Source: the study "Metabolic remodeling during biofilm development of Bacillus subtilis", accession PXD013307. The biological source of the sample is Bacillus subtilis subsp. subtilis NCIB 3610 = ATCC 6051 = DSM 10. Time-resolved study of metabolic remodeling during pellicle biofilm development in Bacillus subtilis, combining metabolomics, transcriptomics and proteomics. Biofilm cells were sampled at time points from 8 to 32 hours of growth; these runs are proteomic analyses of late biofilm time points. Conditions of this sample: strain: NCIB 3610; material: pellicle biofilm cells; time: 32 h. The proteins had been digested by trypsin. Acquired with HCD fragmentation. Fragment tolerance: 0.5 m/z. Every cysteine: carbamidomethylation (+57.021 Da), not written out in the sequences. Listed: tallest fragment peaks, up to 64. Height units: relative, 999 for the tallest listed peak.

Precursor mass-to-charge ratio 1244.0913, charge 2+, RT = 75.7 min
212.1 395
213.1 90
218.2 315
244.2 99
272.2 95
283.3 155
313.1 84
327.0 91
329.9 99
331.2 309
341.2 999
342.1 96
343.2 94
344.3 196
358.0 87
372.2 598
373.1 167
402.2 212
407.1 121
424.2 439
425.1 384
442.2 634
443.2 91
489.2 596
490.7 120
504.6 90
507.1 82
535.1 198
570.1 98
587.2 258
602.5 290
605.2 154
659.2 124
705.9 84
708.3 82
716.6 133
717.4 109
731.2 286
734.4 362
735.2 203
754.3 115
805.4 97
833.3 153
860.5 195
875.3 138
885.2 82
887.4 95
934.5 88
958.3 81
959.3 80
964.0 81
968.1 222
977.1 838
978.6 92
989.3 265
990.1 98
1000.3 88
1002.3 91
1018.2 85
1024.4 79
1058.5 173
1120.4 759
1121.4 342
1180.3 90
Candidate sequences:
  [Gln->pyro-Glu]-QIFYPNETYEVMEEEISALAK (confident)
Modified residues: cyclisation to pyroglutamate on the N-terminus
Calculated monoisotopic mass: 2486.1563 Da
Error: +4.7 ppm
Explained intensity: 46%
Backbone bonds with an ion: 12 of 20
Protein match: Putative sugar kinase YoaC (yoaC, O34861)
Measured neutral mass: 2486.168 Da
Order not shown by the fragments: Q1-F3, P5-E7, T8-V11, A20-K21
Peak annotations:
- 218.2: y2
- 313.1: y3-18
- 331.2: y3
- 344.3: a3
- 372.2: b3
- 373.1: b3+i
- 402.2: y4
- 489.2: y5
- 507.1: a4
- 535.1: b4
- 602.5: y6
- 731.2: y7
- 860.5: y8
- 875.3: b7
- 958.3: b8-18
- 977.1: y17^2
- 989.3: y9
- 990.1: y9+i
- 1058.5: y18^2
- 1120.4: y10
- 1121.4: y10+i